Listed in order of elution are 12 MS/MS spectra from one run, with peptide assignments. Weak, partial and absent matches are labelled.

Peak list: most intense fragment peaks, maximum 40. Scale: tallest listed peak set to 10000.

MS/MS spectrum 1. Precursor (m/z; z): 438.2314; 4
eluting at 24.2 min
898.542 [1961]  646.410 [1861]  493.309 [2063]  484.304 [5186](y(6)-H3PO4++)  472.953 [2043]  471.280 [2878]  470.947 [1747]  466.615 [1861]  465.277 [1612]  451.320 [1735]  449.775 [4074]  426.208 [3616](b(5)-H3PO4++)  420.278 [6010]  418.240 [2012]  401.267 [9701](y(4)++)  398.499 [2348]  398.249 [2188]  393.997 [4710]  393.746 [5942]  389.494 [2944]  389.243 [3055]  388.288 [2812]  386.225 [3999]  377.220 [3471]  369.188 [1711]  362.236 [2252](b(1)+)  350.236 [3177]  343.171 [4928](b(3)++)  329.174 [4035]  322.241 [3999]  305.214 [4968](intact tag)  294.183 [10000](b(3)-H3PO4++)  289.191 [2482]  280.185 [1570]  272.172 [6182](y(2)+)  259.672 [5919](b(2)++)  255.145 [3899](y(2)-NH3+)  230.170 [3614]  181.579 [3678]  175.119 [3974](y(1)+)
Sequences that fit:
1. [TMTpro]-GRS[Phospho]PS[Phospho]PK[TMTpro]PR (confidence 0.99)
Modified residues: a TMTpro tag on the N-terminus, phosphorylation on S3, phosphorylation on S5 and a TMTpro tag on K7
Precursor mass error: -1.2 ppm
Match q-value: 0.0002

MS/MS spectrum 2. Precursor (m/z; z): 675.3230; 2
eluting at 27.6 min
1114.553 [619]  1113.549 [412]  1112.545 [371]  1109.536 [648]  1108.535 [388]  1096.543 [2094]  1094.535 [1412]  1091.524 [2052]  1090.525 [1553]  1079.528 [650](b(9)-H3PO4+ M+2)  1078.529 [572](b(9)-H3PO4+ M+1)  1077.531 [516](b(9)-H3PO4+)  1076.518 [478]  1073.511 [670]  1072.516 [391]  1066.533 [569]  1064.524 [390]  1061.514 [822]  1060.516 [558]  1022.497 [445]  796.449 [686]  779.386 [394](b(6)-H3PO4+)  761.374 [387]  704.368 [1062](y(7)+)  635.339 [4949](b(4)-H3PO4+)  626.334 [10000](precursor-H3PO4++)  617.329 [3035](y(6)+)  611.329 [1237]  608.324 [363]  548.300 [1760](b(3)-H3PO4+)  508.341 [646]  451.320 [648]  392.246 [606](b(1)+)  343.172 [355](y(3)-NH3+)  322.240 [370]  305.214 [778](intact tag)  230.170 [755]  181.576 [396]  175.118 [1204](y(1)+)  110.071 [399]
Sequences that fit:
1. [TMTpro]-SSS[Phospho]SGSLNAR (confidence 0.65)
2. [TMTpro]-SS[Phospho]SSGSLNAR (confidence 0.30)
The doubt is over which residue is modified.

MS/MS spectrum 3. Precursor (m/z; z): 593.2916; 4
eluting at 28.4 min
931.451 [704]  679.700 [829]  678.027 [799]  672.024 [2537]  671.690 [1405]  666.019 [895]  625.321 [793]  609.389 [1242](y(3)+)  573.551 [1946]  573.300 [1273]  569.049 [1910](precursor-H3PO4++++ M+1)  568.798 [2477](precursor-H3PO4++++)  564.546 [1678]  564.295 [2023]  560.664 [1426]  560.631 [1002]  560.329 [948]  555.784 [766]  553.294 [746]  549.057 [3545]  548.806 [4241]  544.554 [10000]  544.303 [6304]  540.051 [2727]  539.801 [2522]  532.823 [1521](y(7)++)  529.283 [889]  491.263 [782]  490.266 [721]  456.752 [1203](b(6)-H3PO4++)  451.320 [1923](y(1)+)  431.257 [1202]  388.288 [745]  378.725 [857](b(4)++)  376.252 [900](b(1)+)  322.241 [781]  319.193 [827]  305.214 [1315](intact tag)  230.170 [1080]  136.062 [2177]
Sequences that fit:
1. [TMTpro]-AHSRSS[Phospho]S[Phospho]EERGLGTK[TMTpro] (confidence 0.55)
2. [TMTpro]-AHSRS[Phospho]SS[Phospho]EERGLGTK[TMTpro] (confidence 0.20)
3. [TMTpro]-AHSRS[Phospho]S[Phospho]SEERGLGTK[TMTpro] (confidence 0.05)
The doubt is over which residue is modified.

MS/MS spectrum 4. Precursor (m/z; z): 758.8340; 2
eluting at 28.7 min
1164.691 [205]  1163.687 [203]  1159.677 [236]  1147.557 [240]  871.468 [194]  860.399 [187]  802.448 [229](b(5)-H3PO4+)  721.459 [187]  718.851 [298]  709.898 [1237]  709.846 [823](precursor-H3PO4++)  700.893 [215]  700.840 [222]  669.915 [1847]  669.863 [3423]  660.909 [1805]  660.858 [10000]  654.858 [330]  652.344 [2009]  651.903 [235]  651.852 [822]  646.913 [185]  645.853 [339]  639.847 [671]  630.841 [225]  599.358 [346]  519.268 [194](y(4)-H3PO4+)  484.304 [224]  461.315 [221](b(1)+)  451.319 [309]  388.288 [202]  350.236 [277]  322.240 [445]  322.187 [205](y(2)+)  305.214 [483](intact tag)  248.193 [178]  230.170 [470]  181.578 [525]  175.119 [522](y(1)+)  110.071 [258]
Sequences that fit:
1. [TMTpro]-RSQGS[Phospho]S[Phospho]QFR (confidence 0.50)
2. [TMTpro]-RS[Phospho]QGSS[Phospho]QFR (confidence 0.40)
The doubt is over which residue is modified.

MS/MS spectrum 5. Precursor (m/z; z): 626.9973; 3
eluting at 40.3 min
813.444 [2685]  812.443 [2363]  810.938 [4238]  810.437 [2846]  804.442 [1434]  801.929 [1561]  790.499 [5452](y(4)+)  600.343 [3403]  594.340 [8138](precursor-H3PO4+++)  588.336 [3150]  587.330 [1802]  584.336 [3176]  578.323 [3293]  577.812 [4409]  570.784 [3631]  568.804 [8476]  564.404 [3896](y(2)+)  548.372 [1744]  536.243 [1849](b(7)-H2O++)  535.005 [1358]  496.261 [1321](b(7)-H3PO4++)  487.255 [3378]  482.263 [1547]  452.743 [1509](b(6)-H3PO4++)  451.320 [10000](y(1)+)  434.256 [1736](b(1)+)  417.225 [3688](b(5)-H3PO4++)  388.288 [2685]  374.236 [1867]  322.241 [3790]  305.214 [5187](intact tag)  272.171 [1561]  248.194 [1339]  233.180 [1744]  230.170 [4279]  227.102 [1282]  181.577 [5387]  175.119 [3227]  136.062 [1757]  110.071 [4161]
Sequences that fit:
1. [TMTpro]-ERSSS[Phospho]ASPELK[TMTpro] (confidence 0.55)
2. [TMTpro]-ERSS[Phospho]SASPELK[TMTpro] (confidence 0.25)
3. [TMTpro]-ERS[Phospho]SSASPELK[TMTpro] (confidence 0.15)
The doubt is over which residue is modified.

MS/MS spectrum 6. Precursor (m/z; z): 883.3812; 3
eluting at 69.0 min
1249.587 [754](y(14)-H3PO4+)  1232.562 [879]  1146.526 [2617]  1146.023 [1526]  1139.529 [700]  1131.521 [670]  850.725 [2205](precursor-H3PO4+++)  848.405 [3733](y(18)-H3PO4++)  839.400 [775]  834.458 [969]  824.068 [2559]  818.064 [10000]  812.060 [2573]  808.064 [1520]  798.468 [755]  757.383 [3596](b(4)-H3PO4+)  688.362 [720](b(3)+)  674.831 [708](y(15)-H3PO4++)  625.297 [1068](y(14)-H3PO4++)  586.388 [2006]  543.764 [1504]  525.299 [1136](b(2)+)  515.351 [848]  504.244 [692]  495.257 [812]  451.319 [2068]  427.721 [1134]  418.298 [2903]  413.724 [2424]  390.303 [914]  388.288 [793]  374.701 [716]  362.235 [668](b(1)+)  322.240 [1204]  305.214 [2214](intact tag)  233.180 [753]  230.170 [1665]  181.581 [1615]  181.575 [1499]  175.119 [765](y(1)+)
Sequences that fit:
1. [TMTpro]-GYYS[Phospho]PYSVSGSGSTAGS[Phospho]RTGSR (confidence 0.20)
2. [TMTpro]-GYYS[Phospho]PYSVSGSGSTAGSRTGS[Phospho]R (confidence 0.15)
3. [TMTpro]-GYYS[Phospho]PYSVS[Phospho]GSGSTAGSRTGSR (confidence 0.15)
4. [TMTpro]-GYYS[Phospho]PYSVSGSGS[Phospho]TAGSRTGSR (confidence 0.10)
The doubt is over which residue is modified.

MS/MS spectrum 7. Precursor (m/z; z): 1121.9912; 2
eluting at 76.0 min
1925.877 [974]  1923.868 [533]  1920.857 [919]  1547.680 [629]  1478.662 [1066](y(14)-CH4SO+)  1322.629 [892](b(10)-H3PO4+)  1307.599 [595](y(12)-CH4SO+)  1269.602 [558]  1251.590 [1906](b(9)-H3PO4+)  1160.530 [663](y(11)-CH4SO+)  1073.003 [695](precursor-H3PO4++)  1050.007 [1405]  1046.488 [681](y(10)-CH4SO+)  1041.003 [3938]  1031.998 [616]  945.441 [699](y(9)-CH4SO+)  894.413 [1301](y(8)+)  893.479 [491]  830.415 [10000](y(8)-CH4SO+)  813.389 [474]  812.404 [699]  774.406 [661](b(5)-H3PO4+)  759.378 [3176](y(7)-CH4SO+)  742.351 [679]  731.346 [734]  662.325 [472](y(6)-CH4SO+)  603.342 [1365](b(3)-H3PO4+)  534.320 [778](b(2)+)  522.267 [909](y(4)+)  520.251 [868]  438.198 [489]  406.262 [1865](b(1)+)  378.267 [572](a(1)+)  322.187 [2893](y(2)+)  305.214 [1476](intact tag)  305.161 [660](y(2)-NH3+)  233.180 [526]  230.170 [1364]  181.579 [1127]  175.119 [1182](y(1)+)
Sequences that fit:
1. [TMTpro]-TQS[Phospho]GNFNTDAPGM[Oxidation]AEFR (confidence 0.98)
Modified residues: a TMTpro tag on the N-terminus, phosphorylation on S3 and oxidation on M13
Precursor mass error: -0.4 ppm

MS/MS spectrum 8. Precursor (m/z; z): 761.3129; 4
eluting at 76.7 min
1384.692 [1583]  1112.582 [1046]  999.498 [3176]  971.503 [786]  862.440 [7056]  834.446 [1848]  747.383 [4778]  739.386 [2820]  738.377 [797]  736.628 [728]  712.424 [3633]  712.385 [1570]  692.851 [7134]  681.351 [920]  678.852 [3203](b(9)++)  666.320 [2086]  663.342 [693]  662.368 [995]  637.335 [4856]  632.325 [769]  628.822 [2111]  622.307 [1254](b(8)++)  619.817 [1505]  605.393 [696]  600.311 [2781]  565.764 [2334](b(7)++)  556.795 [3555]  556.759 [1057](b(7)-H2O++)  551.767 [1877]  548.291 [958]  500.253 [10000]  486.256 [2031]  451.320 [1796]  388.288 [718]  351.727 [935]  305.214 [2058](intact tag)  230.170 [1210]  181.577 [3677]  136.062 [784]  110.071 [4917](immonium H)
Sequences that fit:
1. [TMTpro]-HSTM[Oxidation]ESHLLPDPDM[Oxidation]DDHDY[Phospho]EEI (confidence 0.60)

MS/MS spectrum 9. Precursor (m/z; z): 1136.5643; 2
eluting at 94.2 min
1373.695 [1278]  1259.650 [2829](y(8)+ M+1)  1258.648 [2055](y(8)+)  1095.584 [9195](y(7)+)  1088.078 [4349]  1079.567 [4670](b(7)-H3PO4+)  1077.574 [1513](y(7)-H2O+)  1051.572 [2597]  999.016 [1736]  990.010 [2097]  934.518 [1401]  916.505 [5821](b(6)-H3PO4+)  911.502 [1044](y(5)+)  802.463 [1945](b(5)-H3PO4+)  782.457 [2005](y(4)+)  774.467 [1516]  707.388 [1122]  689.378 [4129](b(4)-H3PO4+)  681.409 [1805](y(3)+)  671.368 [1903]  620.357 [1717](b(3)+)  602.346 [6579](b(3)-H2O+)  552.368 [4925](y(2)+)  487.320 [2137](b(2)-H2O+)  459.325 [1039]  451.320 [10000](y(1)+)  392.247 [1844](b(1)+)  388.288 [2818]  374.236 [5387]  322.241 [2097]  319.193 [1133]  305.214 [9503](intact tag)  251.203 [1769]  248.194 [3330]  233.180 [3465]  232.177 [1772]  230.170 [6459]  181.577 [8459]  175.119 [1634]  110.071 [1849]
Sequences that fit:
1. [TMTpro]-SLDS[Phospho]INYPSETETK[TMTpro] (confidence 0.60)
2. [TMTpro]-S[Phospho]LDSINYPSETETK[TMTpro] (confidence 0.40)
The doubt is over which residue is modified.

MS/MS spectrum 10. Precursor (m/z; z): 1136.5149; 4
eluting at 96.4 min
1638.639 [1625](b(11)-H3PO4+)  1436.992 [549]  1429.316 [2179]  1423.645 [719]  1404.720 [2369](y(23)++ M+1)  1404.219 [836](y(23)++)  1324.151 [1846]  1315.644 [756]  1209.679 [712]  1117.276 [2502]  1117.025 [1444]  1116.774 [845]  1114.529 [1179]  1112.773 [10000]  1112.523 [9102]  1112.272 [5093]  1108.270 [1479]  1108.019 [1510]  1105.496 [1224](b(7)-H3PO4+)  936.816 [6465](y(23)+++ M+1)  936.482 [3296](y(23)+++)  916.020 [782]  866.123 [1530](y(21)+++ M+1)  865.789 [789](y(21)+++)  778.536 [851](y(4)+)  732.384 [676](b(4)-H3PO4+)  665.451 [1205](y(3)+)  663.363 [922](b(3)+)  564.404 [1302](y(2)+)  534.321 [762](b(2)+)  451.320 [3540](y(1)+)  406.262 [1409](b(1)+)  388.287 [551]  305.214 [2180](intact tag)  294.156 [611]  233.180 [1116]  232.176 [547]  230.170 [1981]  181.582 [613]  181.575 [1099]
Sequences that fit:
1. [TMTpro]-TQES[Phospho]EEDC[Carbamidomethyl]EEDPDRYAC[Carbamidomethyl]SGAPGRPSGLEEELTLK[TMTpro] (confidence 0.90)
Modified residues: a TMTpro tag on the N-terminus, phosphorylation on S4, carbamidomethylation on C8, carbamidomethylation on C17 and a TMTpro tag on K34
Precursor mass error: -0.7 ppm
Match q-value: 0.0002

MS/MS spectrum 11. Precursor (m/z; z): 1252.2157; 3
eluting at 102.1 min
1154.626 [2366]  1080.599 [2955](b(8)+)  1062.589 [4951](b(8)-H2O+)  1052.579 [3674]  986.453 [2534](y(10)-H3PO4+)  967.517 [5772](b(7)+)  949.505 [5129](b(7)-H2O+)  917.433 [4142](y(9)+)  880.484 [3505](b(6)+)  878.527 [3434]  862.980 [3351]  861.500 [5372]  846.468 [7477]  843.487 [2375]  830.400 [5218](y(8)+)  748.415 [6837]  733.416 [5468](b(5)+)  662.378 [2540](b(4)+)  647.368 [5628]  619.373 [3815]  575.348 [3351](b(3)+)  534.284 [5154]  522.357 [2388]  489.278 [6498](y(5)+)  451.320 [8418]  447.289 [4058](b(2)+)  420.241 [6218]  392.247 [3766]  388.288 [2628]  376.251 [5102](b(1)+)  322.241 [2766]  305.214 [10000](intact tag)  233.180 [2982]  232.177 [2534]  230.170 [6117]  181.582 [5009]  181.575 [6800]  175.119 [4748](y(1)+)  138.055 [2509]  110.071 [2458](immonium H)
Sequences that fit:
1. [TMTpro]-AAQSAFSIPS[Phospho]AGGGGGPYGSQDSVHS[Phospho]SPEDSVGAR (confidence 0.15)
2. [TMTpro]-AAQSAFSIPSAGGGGGPYGSQDS[Phospho]VHS[Phospho]SPEDSVGAR (confidence 0.15)
3. [TMTpro]-AAQSAFSIPS[Phospho]AGGGGGPYGSQDSVHSS[Phospho]PEDSVGAR (confidence 0.10)
4. [TMTpro]-AAQSAFSIPSAGGGGGPYGSQDS[Phospho]VHSS[Phospho]PEDSVGAR (confidence 0.10)
The doubt is over which residue is modified.

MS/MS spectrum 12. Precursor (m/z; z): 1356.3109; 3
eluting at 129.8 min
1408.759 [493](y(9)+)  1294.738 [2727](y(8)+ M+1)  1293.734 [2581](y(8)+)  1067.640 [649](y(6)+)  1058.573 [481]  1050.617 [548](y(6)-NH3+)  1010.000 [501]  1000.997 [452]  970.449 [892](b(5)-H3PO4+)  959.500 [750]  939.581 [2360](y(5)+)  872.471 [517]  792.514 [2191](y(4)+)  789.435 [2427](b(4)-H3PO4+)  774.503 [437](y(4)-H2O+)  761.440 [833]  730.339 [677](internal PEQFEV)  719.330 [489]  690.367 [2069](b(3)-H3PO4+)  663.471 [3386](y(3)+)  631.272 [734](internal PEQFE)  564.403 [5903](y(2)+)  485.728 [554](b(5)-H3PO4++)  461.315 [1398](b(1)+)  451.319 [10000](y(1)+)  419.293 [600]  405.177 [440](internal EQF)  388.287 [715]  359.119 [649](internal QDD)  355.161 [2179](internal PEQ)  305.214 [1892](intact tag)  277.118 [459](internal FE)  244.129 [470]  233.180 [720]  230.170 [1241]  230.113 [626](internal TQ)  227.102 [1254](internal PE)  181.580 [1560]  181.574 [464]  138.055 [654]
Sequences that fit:
1. [TMTpro]-RC[Carbamidomethyl]S[Phospho]VT[Phospho]SVESTVSSGTQTAIQDDPEQFEVIK[TMTpro] (confidence 0.40)
2. [TMTpro]-RC[Carbamidomethyl]S[Phospho]VTSVESTVSS[Phospho]GTQTAIQDDPEQFEVIK[TMTpro] (confidence 0.10)
3. [TMTpro]-RC[Carbamidomethyl]S[Phospho]VTSVESTVS[Phospho]SGTQTAIQDDPEQFEVIK[TMTpro] (confidence 0.05)
4. [TMTpro]-RC[Carbamidomethyl]S[Phospho]VTSVESTVSSGTQT[Phospho]AIQDDPEQFEVIK[TMTpro] (confidence 0.05)
The doubt is over which residue is modified.

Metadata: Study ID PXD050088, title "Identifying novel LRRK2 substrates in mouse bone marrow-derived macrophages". The sample comes from Mus musculus. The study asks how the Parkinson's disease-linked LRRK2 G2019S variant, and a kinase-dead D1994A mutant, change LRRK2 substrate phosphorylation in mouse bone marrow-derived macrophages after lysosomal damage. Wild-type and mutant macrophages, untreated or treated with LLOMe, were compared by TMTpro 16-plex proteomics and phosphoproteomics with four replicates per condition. Cells lysed in urea buffer, reduced, alkylated, digested with LysC and trypsin, TMTpro 16-plex labelled and pooled. Phosphopeptides enriched by sequential metal oxide affinity chromatography (SMOAC), basic reversed-phase fractionated, analysed on an Orbitrap Eclipse with HCD MS2 or SPS MS3. Recorded for this sample: material: bone marrow-derived macrophages. The sample was digested using trypsin. MS instrument: Orbitrap Eclipse | fragmentation: HCD.